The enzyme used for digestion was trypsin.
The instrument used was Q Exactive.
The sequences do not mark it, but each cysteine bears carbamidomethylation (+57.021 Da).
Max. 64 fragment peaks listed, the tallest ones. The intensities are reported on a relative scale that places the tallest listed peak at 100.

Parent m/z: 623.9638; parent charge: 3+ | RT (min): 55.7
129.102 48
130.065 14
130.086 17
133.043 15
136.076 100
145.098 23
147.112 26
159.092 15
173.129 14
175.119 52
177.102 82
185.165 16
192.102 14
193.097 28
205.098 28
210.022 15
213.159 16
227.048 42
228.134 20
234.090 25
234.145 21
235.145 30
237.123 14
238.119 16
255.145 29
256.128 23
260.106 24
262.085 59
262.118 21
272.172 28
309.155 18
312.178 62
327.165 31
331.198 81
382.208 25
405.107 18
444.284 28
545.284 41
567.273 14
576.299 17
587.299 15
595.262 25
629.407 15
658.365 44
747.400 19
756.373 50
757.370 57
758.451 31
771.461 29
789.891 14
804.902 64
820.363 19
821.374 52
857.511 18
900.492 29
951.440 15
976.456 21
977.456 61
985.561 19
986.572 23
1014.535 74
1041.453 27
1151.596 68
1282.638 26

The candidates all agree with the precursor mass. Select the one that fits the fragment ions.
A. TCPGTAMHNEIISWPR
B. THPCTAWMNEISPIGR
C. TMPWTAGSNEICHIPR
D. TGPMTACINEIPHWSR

A
Matches among the b and y ions: 13 for A, 1 for B, 2 for C and 4 for D.

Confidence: 99%
Annotation: 1014.535 y8 | 1151.596 y9 | 804.902 y14²⁺ | 262.085 b2 | 175.119 y1 | 756.373 y13²⁺ | 658.365 y5 | 545.284 y4 | 327.165 int. PGTA | 900.492 y7 | 255.145 y2-NH3 | 771.461 y6 | 272.172 y2 | 1282.638 y10 | 595.262 int. PGTAMH | 234.090 a2 | 256.128 int. PGT | 576.299 y9²⁺ | 238.119 int. PGT-H2O | 159.092 immonium W | 133.043 immonium C(cam)